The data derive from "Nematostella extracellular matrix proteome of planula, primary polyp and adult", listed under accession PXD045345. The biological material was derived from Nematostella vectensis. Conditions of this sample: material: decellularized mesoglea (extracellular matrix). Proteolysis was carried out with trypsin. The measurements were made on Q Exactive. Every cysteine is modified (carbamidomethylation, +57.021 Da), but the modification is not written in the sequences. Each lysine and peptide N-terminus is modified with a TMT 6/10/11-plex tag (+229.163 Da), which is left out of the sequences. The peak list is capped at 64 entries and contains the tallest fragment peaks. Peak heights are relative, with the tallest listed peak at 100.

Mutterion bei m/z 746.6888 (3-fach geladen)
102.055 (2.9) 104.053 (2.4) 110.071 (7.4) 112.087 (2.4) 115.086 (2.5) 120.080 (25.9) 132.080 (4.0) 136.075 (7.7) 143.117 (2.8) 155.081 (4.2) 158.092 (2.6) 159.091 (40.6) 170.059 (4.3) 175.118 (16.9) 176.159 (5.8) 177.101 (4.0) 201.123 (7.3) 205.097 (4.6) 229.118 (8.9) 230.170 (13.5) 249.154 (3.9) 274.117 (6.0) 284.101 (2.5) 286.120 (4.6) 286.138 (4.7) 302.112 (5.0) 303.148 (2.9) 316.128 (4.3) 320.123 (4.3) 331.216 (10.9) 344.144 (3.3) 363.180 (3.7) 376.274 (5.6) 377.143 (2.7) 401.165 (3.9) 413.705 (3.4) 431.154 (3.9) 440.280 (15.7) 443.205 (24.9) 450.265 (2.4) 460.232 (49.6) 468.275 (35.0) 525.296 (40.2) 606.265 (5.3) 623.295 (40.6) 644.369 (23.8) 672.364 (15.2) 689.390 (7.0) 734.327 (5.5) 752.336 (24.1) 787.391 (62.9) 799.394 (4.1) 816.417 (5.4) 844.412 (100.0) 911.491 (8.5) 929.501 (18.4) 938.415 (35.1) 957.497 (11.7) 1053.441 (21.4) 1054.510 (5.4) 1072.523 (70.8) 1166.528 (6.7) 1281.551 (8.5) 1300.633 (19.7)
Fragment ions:
- y1 +R, 175.118
- y3 +GM, 363.180
- y4 +P, 460.232
- y5 +Y, 623.295
- y6 +E, 752.336
- y7 +W, 938.415
- y8 +D, 1053.441
- y9 +L, 1166.528
- y10 +D, 1281.551
- b1 +T, 331.216
- b2 +H, 468.275
- b3 +G, 525.296
- b4 +F, 672.364
- b5 +D, 787.391
- b6 +G, 844.412
- b7 +L, 957.497
- b8 +D, 1072.523
- b10 +LD, 1300.633
- y1-NH3, 158.092
- y4-NH3, 443.205
- y5-NH3, 606.265
- y6-H2O, 734.327
- b2-H2O, 450.265
- b6-H2O 2+, 413.705
- b8-H2O, 1054.510
- a2, 440.280
- a4, 644.369
- a6, 816.417
- a7, 929.501
- int(PG), 155.081
- int(GF-CO), 177.101
- int(LD-CO), 201.123
- int(GF), 205.097
- int(LD), 229.118
- int(DW-CO), 274.117
- int(PGM), 286.120
- int(DGL), 286.138
- int(DW), 302.112
- int(WE), 316.128
- int(GFD), 320.123
- int(DLD), 344.144
- int(GFDG), 377.143
- int(DGLD), 401.165
- int(DWE), 431.154
- immonium E, 102.055
- immonium M, 104.053
- immonium H, 110.071
- immonium R-NH3, 112.087
- immonium F, 120.080
- immonium Y, 136.075
- immonium W, 159.091
- whole tag, 230.170
Hits:
  THGFDGLDLDWEYPGMR (0.99)
Modifications: only the fixed ones
Molecular formula: C98[13C]4H145N24[15N]O30S
Mass error: +1.4 ppm
Intensity explained: 94%
Precursor neutral mass: 2237.045 Da
Residues whose order the peaks leave open: G15-M16